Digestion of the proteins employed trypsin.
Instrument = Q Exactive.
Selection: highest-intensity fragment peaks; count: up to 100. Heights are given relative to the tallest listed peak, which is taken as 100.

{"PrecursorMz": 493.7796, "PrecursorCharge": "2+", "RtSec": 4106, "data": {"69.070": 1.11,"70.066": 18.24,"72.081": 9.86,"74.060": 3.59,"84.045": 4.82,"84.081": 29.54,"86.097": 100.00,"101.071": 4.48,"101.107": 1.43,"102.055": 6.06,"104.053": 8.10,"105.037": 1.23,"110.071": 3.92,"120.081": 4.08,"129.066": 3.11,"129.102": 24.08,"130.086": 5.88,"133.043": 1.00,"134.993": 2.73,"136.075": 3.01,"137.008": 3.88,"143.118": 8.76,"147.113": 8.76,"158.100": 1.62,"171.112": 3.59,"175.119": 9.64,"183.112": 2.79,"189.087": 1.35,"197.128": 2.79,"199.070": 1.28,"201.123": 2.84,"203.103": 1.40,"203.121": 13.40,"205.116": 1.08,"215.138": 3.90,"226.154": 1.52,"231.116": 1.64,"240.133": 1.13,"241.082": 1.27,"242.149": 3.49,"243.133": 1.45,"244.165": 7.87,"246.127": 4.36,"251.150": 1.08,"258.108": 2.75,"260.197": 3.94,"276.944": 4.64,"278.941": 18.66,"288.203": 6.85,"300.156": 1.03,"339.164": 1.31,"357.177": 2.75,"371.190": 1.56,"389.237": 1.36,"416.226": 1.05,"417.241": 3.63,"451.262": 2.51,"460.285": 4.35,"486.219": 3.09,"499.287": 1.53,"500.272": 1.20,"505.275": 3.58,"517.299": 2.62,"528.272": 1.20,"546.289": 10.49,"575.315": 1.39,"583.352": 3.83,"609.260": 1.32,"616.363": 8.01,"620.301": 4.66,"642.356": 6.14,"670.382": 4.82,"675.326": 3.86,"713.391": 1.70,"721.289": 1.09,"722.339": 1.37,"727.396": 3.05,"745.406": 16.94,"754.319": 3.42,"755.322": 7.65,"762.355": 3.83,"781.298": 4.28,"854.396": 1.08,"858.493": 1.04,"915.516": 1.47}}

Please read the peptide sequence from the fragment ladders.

For precursor m/z 493.7796 and charge 2+: neutral mass 985.545 Da.

Start at 19.018 (water plus a proton) and follow the y series from the C-terminus:
y1 147.113: +128.095 = K
y2 260.197: +113.084 = L/I
y3 389.237: +129.040 = E
y4 517.299: +128.062 = Q
y5 616.363: +99.064 = V
y6 745.406: +129.043 = E
y7 858.493: +113.087 = L/I
y8 915.516: +57.023 = G
Taking the last y ion from MH+ leaves 71.04 = A

b fragments, read from the N-terminus, starting with one proton (1.007):
b ion 129.066: +128.059 = possibly Q, or A + G
b ion 242.149: +113.083 = L/I
b ion 371.190: +129.041 = E

The assignment is AGIEVQEIK, and calculation gives its mass as 985.544 Da. The mass differences alone cannot distinguish L from I.

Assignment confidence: high
Assigned peaks:
72.081: V immonium
84.045: E-18 immonium
84.081: K-17 immonium
86.097: L/I immonium
101.071: a2
101.107: K immonium
102.055: E immonium
129.066: b2
129.102: y1-18
130.086: y1-17
147.113: y1
242.149: b3
260.197: y2
300.156: int(GIE)
339.164: int(EVQ-18)
357.177: int(EVQ)
371.190: b4
389.237: y3
486.219: int(EVQE)
499.287: y4-18
500.272: y4-17
517.299: y4
616.363: y5
727.396: y6-18
745.406: y6
858.493: y7
915.516: y8